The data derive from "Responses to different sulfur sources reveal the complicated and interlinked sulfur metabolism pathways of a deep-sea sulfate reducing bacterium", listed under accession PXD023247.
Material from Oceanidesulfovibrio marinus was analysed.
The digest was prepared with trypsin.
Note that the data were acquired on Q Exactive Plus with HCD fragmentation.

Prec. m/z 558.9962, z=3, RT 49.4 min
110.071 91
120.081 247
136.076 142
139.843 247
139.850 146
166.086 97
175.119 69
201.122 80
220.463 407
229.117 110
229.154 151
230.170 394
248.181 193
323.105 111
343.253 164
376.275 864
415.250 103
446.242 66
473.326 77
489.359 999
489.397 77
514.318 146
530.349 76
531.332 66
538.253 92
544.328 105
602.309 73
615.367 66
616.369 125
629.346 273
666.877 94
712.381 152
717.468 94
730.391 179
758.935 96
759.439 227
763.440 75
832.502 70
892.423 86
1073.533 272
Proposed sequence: [+229.1629]-NAVDTLDDILK[+229.1629]
P(correct): 0.99
Other candidates: none
Modifications: a TMT 6/10/11-plex tag on the N-terminus and a TMT 6/10/11-plex tag on K11
Theoretical neutral mass: 1673.9605 Da
Precursor error: +3.7 ppm
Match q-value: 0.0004
Stretches of unproven order: N1-A2
What each peak is: 201.122 int LD-CO, 229.117 int LD, 230.170 intact tag, 376.275 y1, 415.250 b2, 489.359 y2, 514.318 b3, 629.346 b4, 712.381 b5-H2O, 717.468 y4, 730.391 b5, 832.502 y5, 1073.533 b8